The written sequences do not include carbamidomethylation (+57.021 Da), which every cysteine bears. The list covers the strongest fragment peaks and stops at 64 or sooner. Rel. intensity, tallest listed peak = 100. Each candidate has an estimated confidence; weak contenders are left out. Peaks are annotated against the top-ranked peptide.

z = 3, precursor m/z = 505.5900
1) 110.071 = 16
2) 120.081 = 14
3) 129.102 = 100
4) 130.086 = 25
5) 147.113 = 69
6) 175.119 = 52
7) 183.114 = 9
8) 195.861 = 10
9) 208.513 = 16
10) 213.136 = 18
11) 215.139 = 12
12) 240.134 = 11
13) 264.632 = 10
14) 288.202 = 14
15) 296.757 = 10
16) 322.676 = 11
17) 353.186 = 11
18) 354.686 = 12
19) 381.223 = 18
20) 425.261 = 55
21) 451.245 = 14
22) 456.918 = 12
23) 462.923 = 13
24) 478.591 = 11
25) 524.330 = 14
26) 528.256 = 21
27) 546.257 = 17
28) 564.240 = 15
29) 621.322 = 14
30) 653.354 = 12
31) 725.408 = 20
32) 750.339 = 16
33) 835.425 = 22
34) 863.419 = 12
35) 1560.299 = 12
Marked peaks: 110.071: immonium H, 175.119: y1, 213.136: y3^2+, 215.139: a2, 264.632: b4-H2O^2+, 288.202: y2, 381.223: b3-H2O, 425.261: y3, 524.330: y4, 528.256: b4-H2O, 725.408: y6
ID: ELRM[+15.9949]PM[+15.9949]SNVHLR
How sure: 90%
Theoretical neutral mass: 1513.7494 Da; Error: -0.8 ppm; Bond coverage: 5 of 11; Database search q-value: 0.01; Protein match: Aldehyde oxidase (AOX1, Q06278); Position in protein: 1062-1073; Taxon: Homo sapiens; Stretches of unproven order: E1-M6, S7-N8

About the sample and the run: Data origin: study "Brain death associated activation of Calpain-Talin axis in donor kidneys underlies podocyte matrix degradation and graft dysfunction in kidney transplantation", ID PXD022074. The sample derives from Homo sapiens. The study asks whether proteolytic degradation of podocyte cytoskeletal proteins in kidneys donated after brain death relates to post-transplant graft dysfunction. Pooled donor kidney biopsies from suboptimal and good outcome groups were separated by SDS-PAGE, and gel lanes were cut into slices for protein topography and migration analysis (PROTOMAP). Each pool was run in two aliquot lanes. Conditions of this sample: run type: fraction series; material: kidney cortex biopsy, pooled; fraction: gel slice 06. Protein cleavage by trypsin. Acquisition was done on Q Exactive HF.